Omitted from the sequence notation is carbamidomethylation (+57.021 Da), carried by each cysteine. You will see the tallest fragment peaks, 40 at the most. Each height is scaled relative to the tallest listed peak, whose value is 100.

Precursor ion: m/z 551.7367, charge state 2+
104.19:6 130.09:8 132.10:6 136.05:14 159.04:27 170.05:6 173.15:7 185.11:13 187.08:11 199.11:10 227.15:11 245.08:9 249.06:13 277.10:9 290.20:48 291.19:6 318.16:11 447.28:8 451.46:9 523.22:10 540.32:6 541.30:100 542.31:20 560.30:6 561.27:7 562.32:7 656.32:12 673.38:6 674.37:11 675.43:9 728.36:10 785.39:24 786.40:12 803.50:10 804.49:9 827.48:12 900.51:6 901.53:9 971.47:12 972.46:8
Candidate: MWEDPMGAR[Label:13C(6)15N(4)] (almost certain, 99%)
PTMs: a heavy SILAC label on R9 | Molecular formula: C40[13C]6H69N9[15N]4O14S2 | Precursor error: -2.0 ppm | Cleavages seen: 5 of 8 | Protein match: A-kinase anchor protein 8-like (AKAP8L, Q9ULX6) | Protein positions: 200-208 | Organism: Homo sapiens | Precursor neutral mass: 1101.459 Da | Residues whose order the peaks leave open: P5-A8
Annotated peaks: immonium W at 159.04 | y1 at 185.11 | a2 at 290.20 | b2 at 318.16 | b3 at 447.28 | y5 at 541.30 | y5 13C at 542.31 | y6 at 656.32 | y7 at 785.39 | y7 13C at 786.40 | b8-H2O at 900.51 | y8 at 971.47 | y8 13C at 972.46

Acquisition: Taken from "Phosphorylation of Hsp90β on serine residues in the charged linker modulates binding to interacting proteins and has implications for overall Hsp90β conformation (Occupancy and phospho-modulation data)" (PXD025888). Species: Homo sapiens. Measurements were performed with Orbitrap Fusion as the instrument. Fragments were measured at unit resolution, so match them within 0.5 m/z.